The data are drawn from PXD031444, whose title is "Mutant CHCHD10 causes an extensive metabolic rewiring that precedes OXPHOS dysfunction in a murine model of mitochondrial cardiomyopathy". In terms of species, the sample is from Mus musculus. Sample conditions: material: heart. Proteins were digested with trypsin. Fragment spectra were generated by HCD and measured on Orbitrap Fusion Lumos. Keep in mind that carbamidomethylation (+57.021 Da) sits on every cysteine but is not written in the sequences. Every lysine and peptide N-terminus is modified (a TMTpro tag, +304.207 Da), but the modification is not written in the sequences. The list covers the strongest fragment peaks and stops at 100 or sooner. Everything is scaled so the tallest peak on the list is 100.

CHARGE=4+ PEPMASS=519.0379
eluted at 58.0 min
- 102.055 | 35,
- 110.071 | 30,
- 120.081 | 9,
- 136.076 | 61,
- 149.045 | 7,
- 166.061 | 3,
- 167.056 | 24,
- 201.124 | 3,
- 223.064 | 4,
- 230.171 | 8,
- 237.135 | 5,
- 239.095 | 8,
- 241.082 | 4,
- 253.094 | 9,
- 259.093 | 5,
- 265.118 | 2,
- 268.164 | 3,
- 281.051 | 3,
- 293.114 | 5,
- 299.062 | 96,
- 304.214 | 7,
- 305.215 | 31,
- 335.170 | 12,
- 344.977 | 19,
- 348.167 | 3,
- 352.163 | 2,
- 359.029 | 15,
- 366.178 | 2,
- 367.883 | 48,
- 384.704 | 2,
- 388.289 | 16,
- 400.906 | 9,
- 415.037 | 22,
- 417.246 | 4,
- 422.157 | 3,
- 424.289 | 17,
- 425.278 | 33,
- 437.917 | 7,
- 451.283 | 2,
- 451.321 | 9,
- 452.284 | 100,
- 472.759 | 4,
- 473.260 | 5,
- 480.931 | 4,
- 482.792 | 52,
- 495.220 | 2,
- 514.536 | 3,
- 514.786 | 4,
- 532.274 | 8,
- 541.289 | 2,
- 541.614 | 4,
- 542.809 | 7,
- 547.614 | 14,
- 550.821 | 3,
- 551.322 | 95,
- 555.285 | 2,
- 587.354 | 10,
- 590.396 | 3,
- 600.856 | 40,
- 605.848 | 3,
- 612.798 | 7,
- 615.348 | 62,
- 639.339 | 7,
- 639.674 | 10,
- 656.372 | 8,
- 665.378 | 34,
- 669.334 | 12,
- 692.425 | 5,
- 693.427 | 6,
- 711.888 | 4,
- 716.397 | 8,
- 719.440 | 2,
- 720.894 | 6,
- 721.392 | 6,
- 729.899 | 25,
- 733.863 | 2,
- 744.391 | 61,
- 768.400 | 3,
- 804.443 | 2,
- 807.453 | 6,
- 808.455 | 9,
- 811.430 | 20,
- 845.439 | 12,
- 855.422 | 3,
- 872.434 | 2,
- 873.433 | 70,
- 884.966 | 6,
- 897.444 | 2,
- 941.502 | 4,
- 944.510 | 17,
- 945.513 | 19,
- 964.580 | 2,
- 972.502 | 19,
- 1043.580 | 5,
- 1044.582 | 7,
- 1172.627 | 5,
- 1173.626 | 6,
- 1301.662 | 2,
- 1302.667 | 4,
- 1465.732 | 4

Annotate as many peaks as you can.
451.321 y1 +K | 304.214 y2 2+ +R | 425.278 y4 2+ +LE | 964.580 y5 +D | 482.792 y5 2+ | 551.322 y6 2+ +H | 367.883 y6 3+ | 600.856 y7 2+ +V | 400.906 y7 3+ | 665.378 y8 2+ +E | 729.899 y9 2+ +E | 811.430 y10 2+ +Y | 541.289 y10 3+ | 452.284 b1 +F | 615.348 b2 +Y | 744.391 b3 +E | 873.433 b4 +E | 972.502 b5 +V | 555.285 b6 2+ +H | 612.798 b7 2+ +D | 669.334 b8 2+ +L | 733.863 b9 2+ +E | 541.614 b10 3+ +R | 590.396 y2-NH3 | 719.440 y3-NH3 | 542.809 y6-NH3 2+ | 656.372 y8-H2O 2+ | 720.894 y9-H2O 2+ | 721.392 y9-NH3 2+ | 855.422 b4-H2O | 424.289 a1 | 587.354 a2 | 716.397 a3 | 845.439 a4 | 944.510 a5 | 514.536 precursor-H2O 4+ | 514.786 precursor-NH3 4+ | 237.135 internal VH | 241.082 internal EE-H2O | 253.094 internal HD | 259.093 internal EE | 265.118 internal YE-CO | 293.114 internal YE | 348.167 internal EVH-H2O | 352.163 internal VHD | 366.178 internal EVH | 422.157 internal YEE | 495.220 internal EEVH | 102.055 imm. E | 110.071 imm. H | 120.081 imm. F | 136.076 imm. Y | 305.215 cleaved tag | 945.513 a5 isotope

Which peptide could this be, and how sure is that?
FYEEVHDLERK
Probability correct: 99%
Could also be: none close

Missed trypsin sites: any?
Uncut after R10; total 1.

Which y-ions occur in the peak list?
y1, y2, y4, y5, y6, y7, y8, y9 and y10.

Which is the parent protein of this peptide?
Nucleosome assembly protein 1-like 4 (Nap1l4, Q78ZA7), residues 84 to 94 (shared; other genes: 1).

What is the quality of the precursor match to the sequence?
Theoretical m/z 519.0370; mass error +1.8 ppm.